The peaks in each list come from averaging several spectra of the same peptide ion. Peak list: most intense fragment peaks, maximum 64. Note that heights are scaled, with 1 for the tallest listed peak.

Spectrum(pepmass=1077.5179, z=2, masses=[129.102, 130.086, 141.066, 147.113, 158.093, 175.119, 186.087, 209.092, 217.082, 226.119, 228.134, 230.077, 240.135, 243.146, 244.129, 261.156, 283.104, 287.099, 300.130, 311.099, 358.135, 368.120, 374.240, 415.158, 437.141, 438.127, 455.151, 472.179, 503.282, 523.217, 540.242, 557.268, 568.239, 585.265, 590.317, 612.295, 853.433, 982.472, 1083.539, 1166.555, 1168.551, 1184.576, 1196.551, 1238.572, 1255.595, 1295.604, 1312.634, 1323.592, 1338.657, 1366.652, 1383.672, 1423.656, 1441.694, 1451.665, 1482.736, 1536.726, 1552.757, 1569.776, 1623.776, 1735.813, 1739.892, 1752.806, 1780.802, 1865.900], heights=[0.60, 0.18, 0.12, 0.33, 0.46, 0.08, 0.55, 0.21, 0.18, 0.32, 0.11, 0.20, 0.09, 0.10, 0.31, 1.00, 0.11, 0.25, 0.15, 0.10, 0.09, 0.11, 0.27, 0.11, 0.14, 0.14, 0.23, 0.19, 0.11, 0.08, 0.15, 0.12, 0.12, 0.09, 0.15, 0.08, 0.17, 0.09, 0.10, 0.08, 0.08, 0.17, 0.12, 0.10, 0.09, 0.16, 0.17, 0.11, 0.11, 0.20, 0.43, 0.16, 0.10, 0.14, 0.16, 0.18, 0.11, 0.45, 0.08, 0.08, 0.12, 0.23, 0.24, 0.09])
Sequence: NANDGISVAQTTEGALSEINK and a sodium ion in place of a proton (+21.982 Da), position not fixed by the fragments, probability 0.99
Explained peaks:
129.102	y1-H2O
130.086	y1-NH3
147.113	y1
158.093	a2
186.087	b2
217.082	int. SE
228.134	int. IN
230.077	int. ND
243.146	y2-H2O
244.129	y2-NH3
261.156	y2
283.104	b3-NH3
287.099	int. NDG
300.130	b3
358.135	int. ANDG
374.240	y3
415.158	b4
455.151	b5-NH3
472.179	b5
503.282	y4
557.268	a6
568.239	b6-NH3
585.265	b6
590.317	y5
982.472	y9
1083.539	y10
1166.555	y11-H2O
1184.576	y11
1295.604	y12-NH3
1312.634	y12
1323.592	b13
1366.652	y13-NH3
1383.672	y13
1482.736	y14
1552.757	y15-NH3
1569.776	y15
1739.892	y17
1752.806	a18
1780.802	b18

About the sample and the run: The sample originates from Escherichia coli. The method of fragmentation was HCD.